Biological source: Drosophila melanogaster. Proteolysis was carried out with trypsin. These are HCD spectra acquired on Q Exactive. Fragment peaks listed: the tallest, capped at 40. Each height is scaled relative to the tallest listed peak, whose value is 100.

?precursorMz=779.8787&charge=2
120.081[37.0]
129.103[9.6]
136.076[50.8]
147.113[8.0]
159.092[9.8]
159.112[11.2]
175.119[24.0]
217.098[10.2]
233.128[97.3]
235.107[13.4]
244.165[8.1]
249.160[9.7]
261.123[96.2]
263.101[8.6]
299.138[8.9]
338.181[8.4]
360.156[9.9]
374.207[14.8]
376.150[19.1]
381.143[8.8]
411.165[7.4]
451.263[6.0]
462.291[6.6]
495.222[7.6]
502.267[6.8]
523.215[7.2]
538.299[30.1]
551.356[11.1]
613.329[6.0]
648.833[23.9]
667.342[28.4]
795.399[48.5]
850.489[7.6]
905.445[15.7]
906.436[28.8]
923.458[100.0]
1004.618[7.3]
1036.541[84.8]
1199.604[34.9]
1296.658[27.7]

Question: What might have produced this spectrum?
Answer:
  FDPYIQQESLYR - very high

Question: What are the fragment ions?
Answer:
923.46  y7
233.13  internal PY-CO
261.12  internal PY
1036.54  y8
136.08  Y immonium
795.40  y6
120.08  F immonium
1199.60  y9
538.30  y4
906.44  y7-NH3
667.34  y5
1296.66  y10
175.12  y1
648.83  y10^2
376.15  internal DPY
905.45  y7-H2O
374.21  internal PYI
235.11  a2
360.16  b3
263.10  b2
338.18  y2
495.22  a4
523.22  b4
502.27  internal PYIQ
451.26  y3

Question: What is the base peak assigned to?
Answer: Assignment for m/z 923.458: y7, i.e. the last 7 residues (QQESLYR), charge 1+.